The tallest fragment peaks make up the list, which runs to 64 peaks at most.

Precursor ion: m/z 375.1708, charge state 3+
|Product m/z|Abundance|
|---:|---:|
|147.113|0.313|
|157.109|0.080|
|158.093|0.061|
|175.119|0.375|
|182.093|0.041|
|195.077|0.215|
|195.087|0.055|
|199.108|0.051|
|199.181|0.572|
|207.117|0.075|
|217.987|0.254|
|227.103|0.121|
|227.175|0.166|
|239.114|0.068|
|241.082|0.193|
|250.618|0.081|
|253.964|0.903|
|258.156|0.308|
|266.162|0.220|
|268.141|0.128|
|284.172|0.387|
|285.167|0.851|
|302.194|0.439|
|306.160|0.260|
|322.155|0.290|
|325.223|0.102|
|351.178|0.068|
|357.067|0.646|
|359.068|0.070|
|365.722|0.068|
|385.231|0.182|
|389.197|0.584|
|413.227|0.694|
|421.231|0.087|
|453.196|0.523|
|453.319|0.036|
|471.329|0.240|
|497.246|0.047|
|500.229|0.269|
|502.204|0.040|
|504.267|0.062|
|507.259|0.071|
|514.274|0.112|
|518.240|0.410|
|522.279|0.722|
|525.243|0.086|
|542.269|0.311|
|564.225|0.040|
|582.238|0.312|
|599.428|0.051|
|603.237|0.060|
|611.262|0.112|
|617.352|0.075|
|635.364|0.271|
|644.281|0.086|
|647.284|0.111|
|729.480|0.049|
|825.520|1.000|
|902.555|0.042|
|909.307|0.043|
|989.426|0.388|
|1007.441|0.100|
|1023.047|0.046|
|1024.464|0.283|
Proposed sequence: RQQEEMM[Oxidation]R
Match confidence: 50%
Other possibilities: RQQEEM[Oxidation]MR (prob. 50%)
Localization is not certain.
Taxon: Mus musculus
Marked peaks, taking the likeliest candidate:
y1	175.119
y2	322.155
y3	453.196
y3++	227.103
y4	582.238
b2	285.167
b3	413.227
b3++	207.117
b4	542.269
y1-H2O	157.109
y1-NH3	158.093
y2-CH4SO	258.156
y3-CH4SO	389.197
y4-CH4SO	518.240
y4-H2O	564.225
y5-CH4SO	647.284
b2-NH3	268.141
b4-NH3	525.243
a3	385.231
a4	514.274

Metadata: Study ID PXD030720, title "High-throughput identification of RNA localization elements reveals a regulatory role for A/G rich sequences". Sample source (organism): Mus musculus. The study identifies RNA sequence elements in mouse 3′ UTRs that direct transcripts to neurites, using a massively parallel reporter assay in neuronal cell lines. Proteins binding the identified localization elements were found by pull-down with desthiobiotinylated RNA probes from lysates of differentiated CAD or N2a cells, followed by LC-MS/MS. Experimental condition: material: RNA pull-down eluate from differentiated neuronal cell lysate; extract: desthiobiotinylated RNA affinity purification. The protease here was trypsin. Instrument of acquisition: Q Exactive HF. The software merged each recognised isotope cluster into one peak at charge 1.